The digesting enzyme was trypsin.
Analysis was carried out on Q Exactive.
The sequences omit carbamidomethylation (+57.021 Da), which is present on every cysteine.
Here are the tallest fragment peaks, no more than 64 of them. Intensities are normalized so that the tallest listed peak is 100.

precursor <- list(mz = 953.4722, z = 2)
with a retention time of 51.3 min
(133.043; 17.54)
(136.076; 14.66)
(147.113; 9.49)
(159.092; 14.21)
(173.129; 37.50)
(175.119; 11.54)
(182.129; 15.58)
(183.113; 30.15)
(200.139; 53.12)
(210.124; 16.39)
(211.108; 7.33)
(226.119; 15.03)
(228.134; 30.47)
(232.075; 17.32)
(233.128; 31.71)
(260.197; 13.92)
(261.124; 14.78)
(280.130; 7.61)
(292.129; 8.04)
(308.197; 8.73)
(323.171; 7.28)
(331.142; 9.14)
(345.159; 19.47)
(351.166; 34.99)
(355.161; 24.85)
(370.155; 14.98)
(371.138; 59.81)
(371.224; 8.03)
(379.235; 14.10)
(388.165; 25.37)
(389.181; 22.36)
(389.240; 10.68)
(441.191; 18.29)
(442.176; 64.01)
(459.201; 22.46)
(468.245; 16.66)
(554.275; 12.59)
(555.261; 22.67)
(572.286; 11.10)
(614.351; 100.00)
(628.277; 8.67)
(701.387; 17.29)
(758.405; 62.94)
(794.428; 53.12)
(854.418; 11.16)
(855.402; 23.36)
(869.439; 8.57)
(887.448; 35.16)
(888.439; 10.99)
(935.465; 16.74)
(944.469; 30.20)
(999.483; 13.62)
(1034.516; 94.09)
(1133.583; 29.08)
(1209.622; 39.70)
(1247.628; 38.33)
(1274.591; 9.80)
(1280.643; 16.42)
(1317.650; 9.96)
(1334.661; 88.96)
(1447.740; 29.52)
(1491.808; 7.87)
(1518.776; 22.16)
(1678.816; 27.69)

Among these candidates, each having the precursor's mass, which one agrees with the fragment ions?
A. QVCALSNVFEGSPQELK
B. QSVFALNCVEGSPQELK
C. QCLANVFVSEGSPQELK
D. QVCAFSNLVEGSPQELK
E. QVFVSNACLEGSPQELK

Option: A; peptide: QVCALSNVFEGSPQELK.

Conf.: confident
Ions assigned:
147.11  y1 +K
260.20  y2 +L
389.24  y3 +E
614.35  y5 +PQ
701.39  y6 +S
758.41  y7 +G
887.45  y8 +E
1034.52  y9 +F
1133.58  y10 +V
1247.63  y11 +N
1334.66  y12 +S
1447.74  y13 +L
1518.78  y14 +A
1678.82  y15 +C
228.13  b2 +QV
388.17  b3 +C
459.20  b4 +A
572.29  b5 +L
869.44  y8-H2O
210.12  b2-H2O
211.11  b2-NH3
370.16  b3-H2O
371.14  b3-NH3
441.19  b4-H2O
442.18  b4-NH3
554.28  b5-H2O
555.26  b5-NH3
854.42  b8-H2O
855.40  b8-NH3
1274.59  b12-H2O
200.14  a2
944.47  precursor-H2O²⁺
226.12  internal PQ
232.08  internal CA
331.14  internal VCA
345.16  internal CAL
355.16  internal PQE
468.25  internal PQEL
133.04  Imm-C(cam)